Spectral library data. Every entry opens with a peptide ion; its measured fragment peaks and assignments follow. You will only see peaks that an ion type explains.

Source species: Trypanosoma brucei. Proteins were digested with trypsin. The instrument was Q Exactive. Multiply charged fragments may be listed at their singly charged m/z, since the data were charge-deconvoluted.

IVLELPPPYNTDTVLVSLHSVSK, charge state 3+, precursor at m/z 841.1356
110.072|271 (H immonium)
129.103|239 (y1-H2O)
136.076|314 (Y immonium)
173.129|278 (TV-CO internal)
183.150|229 (LP-CO internal)
185.165|1105 (a2)
195.113|204 (PP internal)
201.124|229 (TV internal)
211.144|152 (LP internal)
213.160|1570 (b2)
215.139|444 (LE-CO internal)
243.134|1375 (LE internal)
326.244|640 (b3)
342.203|803 (VLE internal)
356.219|1030 (LEL internal)
420.246|436 (y4)
427.293|297 (a4)
437.278|102 (b4-H2O)
455.287|1648 (b4)
540.377|128 (a5)
557.306|343 (y5)
568.374|178 (b5)
757.421|787 (y7)
856.490|295 (y8)
1169.690|117 (y11)
1759.914|1100 (y16)
1838.972|348 (y17-H2O)
1856.978|4539 (y17)
1936.028|609 (y18-H2O)
1954.031|10000 (y18)
Probability: 99%